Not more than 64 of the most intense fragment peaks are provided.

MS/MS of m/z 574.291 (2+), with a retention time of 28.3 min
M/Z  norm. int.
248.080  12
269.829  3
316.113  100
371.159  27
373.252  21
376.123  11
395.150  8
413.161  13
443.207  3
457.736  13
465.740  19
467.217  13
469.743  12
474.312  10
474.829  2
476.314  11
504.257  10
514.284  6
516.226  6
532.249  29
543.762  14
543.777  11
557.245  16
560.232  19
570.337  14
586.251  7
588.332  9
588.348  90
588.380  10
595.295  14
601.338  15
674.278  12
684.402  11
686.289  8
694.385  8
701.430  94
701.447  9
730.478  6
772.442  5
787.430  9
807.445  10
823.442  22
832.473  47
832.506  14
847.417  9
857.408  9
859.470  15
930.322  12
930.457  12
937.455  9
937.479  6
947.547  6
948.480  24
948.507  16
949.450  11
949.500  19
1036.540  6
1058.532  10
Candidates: {"AEDMINTVVR": "99%"}
PTMs: none
Formula: C47H82N14O17S
Share of listed intensity explained: 47%
Precursor neutral mass: 1146.567 Da
Order not fixed by the main ion series: A1-D3, V8-R10
Fragment matches:
373.252  y3
474.312  y4
588.348  y5
701.430  y6
832.473  y7
316.113  b3
560.232  b5
674.278  b6
570.337  y5-H2O
684.402  y6-NH3
930.457  y8-NH3
465.740  y8-NH3++
1058.532  y9-H2O

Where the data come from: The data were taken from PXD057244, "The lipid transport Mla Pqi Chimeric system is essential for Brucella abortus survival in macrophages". Species: Brucella abortus. The study characterises Mpc, a lipid transport complex with homology to the Mla and Pqi systems, in Brucella abortus, looking at its roles in envelope stress tolerance, macrophage survival and outer membrane vesicle lipid composition. This proteomics dataset is a Strep-tag pull-down of MpcA from a strain carrying chromosomal MpcA-StrepTag, used to identify its interaction partners. Digestion of the proteins employed trypsin. Acquired on timsTOF Pro.